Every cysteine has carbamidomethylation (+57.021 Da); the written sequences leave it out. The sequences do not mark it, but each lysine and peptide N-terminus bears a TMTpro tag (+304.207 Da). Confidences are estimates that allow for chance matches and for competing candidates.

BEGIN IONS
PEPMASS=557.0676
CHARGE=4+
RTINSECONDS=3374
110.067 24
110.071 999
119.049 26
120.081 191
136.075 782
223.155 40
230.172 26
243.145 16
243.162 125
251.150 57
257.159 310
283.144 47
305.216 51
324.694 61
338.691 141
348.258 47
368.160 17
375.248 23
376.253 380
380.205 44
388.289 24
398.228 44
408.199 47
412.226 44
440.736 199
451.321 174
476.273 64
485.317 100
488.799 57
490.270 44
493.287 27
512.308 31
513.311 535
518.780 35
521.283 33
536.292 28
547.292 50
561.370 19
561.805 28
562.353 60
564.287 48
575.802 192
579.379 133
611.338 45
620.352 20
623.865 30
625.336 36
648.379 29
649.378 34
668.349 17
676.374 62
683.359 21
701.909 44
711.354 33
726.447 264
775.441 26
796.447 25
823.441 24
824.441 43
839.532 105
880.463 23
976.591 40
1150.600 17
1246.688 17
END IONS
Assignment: AHYFGVGGGVHLFQK
Match confidence: near certain
Mods: only the fixed ones | Theoretical neutral mass: 2224.2402 Da | Matched intensity: 84% | Cleavages seen: 14 of 14 | Protein match: Histidine protein methyltransferase 1 homolog (METTL18, O95568) | Position in protein: 325-339 | Precursor neutral mass: 2224.241 Da | Residues the ladder does not order: none
Peak annotations: 110.07 [imm(H)], 120.08 [imm(F)], 136.08 [imm(Y)], 223.16 [int. HL-CO], 251.15 [int. HL], 257.16 [b(2)++], 305.22 [cleaved tag], 338.69 [b(3)++], 348.26 [a(1)], 368.16 [int. YFG], 376.25 [b(1)], 412.23 [b(4)++], 440.74 [b(5)++], 451.32 [y(1)], 485.32 [a(2)], 488.80 [y(5)++], 490.27 [b(6)++], 513.31 [b(2)], 518.78 [b(7)++], 547.29 [b(8)++], 561.37 [y(2)-H2O], 562.35 [y(2)-NH3], 575.80 [b(9)++], 579.38 [y(2)], 623.87 [y(9)++], 625.34 [b(10)++], 648.38 [a(3)], 676.37 [b(3)], 701.91 [y(11)++], 726.45 [y(3)], 775.44 [y(12)++], 823.44 [b(4)], 839.53 [y(4)], 880.46 [b(5)], 976.59 [y(5)], 1150.60 [b(9)]

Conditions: The sample analysed here came from Homo sapiens. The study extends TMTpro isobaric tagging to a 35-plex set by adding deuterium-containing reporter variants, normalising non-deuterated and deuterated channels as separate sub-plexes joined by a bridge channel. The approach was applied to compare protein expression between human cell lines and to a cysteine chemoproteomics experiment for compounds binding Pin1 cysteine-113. Sample conditions: material: cells. Cleaved with trypsin. Note that fragmentation was by HCD.